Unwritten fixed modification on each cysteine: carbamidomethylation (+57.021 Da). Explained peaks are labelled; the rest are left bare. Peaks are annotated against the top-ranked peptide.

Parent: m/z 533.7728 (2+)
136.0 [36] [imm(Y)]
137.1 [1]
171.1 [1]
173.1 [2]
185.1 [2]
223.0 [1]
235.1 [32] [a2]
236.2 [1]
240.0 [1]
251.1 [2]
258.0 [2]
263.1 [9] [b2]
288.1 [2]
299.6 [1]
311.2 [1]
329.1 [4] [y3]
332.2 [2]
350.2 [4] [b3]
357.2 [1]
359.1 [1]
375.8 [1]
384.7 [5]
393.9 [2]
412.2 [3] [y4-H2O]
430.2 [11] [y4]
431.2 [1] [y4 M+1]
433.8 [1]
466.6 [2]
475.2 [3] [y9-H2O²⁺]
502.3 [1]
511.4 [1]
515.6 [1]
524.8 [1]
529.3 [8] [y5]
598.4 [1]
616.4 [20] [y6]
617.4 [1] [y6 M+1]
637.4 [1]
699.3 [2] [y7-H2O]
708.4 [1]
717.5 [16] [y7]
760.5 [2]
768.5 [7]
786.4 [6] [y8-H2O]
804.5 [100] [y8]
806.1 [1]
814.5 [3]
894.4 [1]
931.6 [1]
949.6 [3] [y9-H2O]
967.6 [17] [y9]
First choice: VYSTSVTGSR(+10.01) (confident)
Modified residues: a heavy SILAC label on R10
Molecular formula: C38[13C]6H73N9[15N]4O17
Intensity explained: 83%
Backbone bonds with an ion: 7 of 9
Protein's organism: Homo sapiens
Measured neutral mass: 1065.531 Da
Order not fixed by the main ion series: G8-R10

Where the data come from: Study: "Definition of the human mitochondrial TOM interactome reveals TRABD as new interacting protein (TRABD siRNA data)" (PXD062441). Sampled organism(s): Homo sapiens. Sample details: strain: HEK293 Flp-In T-REx; material: whole cell lysate; medium: SILAC DMEM high glucose with 10% dialyzed FBS; time: 72 h after siRNA transfection; silac mix: TRABD siRNA versus non-targeting siRNA. Protease for the digest: trypsin. Instrument used: Orbitrap Ascend. Fragmentation used: HCD. Low-resolution MS/MS; allow 0.5 m/z on fragment masses.